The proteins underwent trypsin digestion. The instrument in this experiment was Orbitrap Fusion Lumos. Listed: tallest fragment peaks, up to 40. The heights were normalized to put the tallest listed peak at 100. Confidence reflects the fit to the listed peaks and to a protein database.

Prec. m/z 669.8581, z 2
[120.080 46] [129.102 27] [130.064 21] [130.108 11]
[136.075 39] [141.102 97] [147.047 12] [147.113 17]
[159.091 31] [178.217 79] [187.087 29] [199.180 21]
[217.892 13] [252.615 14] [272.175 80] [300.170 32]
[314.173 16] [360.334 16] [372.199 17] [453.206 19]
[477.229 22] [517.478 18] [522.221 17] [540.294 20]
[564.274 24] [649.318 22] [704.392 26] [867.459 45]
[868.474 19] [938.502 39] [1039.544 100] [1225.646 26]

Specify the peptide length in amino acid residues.
Its length is 11 residues.

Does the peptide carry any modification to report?
No.

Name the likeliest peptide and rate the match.
IWTAYLEAIMK, near certain, 99%

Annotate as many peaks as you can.
129.102 is y1-H2O | 136.075 is immonium Y | 147.113 is y1 | 159.091 is immonium W | 272.175 is a2 | 300.170 is b2 | 314.173 is int LEA | 477.229 is int AYLE | 704.392 is y6 | 867.459 is y7 | 938.502 is y8 | 1039.544 is y9

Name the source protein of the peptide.
WASH complex subunit 5 (WASHC5, Q12768), residues 940 to 950.

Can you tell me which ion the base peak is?
m/z 1039.544 represents y9, namely the last 9 residues (TAYLEAIMK), charge 1+.

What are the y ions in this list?
y1, y6, y7, y8 and y9.